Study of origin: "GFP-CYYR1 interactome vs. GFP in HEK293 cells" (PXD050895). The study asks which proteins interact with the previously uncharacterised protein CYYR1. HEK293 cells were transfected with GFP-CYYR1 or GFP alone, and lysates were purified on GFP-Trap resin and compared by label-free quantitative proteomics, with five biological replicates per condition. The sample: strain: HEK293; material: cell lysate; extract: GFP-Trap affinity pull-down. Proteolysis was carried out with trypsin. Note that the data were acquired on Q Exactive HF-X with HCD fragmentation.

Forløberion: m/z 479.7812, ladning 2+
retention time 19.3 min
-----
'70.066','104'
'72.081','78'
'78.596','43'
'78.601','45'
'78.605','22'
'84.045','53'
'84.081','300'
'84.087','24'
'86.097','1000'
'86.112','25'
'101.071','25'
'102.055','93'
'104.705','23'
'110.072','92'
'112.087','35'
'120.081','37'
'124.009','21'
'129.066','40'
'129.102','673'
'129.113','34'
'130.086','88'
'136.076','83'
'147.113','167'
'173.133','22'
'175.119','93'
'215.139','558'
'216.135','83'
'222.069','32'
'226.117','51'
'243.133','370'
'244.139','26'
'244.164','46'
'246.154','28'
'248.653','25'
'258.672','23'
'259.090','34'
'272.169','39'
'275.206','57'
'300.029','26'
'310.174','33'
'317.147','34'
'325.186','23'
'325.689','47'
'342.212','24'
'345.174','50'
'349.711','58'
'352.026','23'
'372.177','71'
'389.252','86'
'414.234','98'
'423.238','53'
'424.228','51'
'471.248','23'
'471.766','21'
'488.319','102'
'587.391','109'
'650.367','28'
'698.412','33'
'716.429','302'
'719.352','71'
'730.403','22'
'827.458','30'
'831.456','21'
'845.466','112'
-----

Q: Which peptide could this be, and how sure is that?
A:
1) LEEVVNKK: almost certain, 99%

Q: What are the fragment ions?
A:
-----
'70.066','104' ?
'72.081','78' imm(V)
'78.596','43' ?
'78.601','45' ?
'78.605','22' ?
'84.045','53' imm(E-H2O)
'84.081','300' imm(K-NH3)
'84.087','24' ?
'86.097','1000' imm(L/I)
'86.112','25' ?
'101.071','25' ?
'102.055','93' imm(E)
'104.705','23' ?
'110.072','92' ?
'112.087','35' ?
'120.081','37' ?
'124.009','21' ?
'129.066','40' ?
'129.102','673' y1-H2O
'129.113','34' ?
'130.086','88' y1-NH3
'136.076','83' ?
'147.113','167' y1
'173.133','22' ?
'175.119','93' ?
'215.139','558' a2
'216.135','83' ?
'222.069','32' ?
'226.117','51' ?
'243.133','370' b2
'244.139','26' ?
'244.164','46' ?
'246.154','28' ?
'248.653','25' ?
'258.672','23' ?
'259.090','34' int(EE)
'272.169','39' ?
'275.206','57' y2
'300.029','26' ?
'310.174','33' ?
'317.147','34' ?
'325.186','23' ?
'325.689','47' ?
'342.212','24' int(VNK)
'345.174','50' ?
'349.711','58' y6-H2O++
'352.026','23' ?
'372.177','71' b3
'389.252','86' y3
'414.234','98' y7-H2O++
'423.238','53' y7++
'424.228','51' ?
'471.248','23' b4
'471.766','21' ?
'488.319','102' y4
'587.391','109' y5
'650.367','28' ?
'698.412','33' y6-H2O
'716.429','302' y6
'719.352','71' ?
'730.403','22' ?
'827.458','30' y7-H2O
'831.456','21' ?
'845.466','112' y7
-----

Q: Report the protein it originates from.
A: Zinc finger CCCH domain-containing protein 15 (ZC3H15, Q8WU90), residues 158 to 165.

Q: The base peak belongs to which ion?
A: The ion imm(L/I) gives the peak at m/z 86.097; it corresponds to the immonium ion of leucine or isoleucine.

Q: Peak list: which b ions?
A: b2, b3 and b4.

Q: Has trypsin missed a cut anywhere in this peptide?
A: 1, located after K7.